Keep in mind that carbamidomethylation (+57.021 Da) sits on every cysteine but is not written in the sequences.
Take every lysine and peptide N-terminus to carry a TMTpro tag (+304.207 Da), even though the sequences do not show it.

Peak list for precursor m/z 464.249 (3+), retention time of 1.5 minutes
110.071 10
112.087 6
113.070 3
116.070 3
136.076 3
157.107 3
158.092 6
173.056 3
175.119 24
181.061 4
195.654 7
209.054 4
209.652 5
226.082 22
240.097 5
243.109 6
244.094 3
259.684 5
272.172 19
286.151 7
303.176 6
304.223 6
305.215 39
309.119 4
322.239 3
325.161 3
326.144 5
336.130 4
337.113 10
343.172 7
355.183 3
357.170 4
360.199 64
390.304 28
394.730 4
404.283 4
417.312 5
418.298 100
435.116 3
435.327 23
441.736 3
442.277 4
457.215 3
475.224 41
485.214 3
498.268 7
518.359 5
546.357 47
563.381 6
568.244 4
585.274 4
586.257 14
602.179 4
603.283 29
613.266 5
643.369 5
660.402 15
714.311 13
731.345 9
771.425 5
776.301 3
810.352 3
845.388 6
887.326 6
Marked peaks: 112.087 -> immonium R-17, 157.107 -> y1-18, 158.092 -> y1-17, 173.056 -> internal N[Deamidated]G, 175.119 -> y1, 243.109 -> internal QN, 244.094 -> internal QN[Deamidated], 286.151 -> y2-17, 303.176 -> y2, 305.215 -> cleaved tag, 343.172 -> y3-17, 360.199 -> y3, 390.304 -> a1, 418.298 -> b1, 457.215 -> y4-18, 475.224 -> y4, 518.359 -> a2, 546.357 -> b2, 586.257 -> y5-17, 603.283 -> y5, 643.369 -> b3-17, 660.402 -> b3, 714.311 -> y6-17, 731.345 -> y6, 771.425 -> b4-17, 845.388 -> y7
Call: LQNQQN[Deamidated]GQR, 99%
Modifications: deamidation on N6
Matched intensity: 69%
Protein match: Mitochondrial glutamate carrier 1 (SLC25A22, Q9H936)
Location: 36-44
Organism: Homo sapiens
Precursor neutral mass: 1389.725 Da
Order taken from the database: none

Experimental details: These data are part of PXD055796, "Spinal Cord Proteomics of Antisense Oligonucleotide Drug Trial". In terms of species, the sample is from Homo sapiens. Recorded for this sample: run type: fraction series; material: spinal cord tissue; extract: high-pH reversed-phase peptide fraction; fraction: 56. Digested with trypsin. The measurements used Orbitrap Astral as the mass spectrometer and HCD for fragmentation.